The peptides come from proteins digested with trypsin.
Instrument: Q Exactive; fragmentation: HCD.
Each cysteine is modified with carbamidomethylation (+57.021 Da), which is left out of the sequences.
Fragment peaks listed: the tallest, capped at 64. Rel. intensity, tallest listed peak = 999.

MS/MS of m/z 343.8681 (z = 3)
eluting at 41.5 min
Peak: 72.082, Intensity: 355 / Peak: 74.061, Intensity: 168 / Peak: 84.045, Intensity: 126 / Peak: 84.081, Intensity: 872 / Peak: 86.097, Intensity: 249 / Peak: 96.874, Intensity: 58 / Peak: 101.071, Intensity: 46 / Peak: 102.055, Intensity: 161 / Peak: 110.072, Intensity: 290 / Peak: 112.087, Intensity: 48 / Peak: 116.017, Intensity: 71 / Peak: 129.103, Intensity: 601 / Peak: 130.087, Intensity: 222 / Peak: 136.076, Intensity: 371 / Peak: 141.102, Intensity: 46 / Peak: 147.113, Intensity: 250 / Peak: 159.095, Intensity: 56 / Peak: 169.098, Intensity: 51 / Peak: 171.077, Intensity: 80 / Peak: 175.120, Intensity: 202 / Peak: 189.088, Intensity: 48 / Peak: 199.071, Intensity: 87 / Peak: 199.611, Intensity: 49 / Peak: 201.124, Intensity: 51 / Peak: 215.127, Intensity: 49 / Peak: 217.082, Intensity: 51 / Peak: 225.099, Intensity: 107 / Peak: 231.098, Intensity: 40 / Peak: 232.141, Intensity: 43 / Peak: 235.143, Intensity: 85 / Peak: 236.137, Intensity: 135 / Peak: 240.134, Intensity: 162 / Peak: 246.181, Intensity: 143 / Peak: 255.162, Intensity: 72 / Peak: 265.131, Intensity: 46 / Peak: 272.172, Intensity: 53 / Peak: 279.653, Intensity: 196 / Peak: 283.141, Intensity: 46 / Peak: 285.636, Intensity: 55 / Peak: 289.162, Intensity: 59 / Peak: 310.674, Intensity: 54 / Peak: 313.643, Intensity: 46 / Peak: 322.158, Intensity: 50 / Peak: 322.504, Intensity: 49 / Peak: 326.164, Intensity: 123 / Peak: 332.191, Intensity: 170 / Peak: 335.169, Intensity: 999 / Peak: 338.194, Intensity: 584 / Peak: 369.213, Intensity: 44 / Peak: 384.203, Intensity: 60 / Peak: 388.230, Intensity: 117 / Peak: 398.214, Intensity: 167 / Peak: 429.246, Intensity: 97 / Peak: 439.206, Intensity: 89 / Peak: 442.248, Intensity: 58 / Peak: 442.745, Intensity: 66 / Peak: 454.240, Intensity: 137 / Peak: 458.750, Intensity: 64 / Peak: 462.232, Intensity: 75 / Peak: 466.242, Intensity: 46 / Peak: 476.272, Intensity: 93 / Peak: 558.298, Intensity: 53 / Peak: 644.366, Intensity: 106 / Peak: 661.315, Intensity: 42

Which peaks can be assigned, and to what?
| m/z | ion |
|---|---|
| 147.11 | y1 +K |
| 74.06 | y1 2+ |
| 246.18 | y2 +V |
| 476.27 | y4 +TE |
| 644.37 | y6 +PA |
| 442.25 | b8 2+ |
| 129.10 | y1-H2O |
| 130.09 | y1-NH3 |
| 442.75 | y8-NH3 2+ |
| 240.13 | b2-H2O |
| 369.21 | b3-NH3 |
| 384.20 | b7-NH3 2+ |
| 338.19 | p-NH3 3+ |
| 72.08 | imm. V |
| 84.05 | imm. E-H2O |
| 84.08 | imm. K-NH3 |
| 102.06 | imm. E |

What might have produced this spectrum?
KEKPATEVK
Conf.: highly likely

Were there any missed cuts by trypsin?
Cleavage was missed after K1, for a total of 1.

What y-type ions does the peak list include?
y1, y2, y4 and y6.

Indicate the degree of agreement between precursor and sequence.
-4.0 ppm, based on a calculated m/z of 343.8695.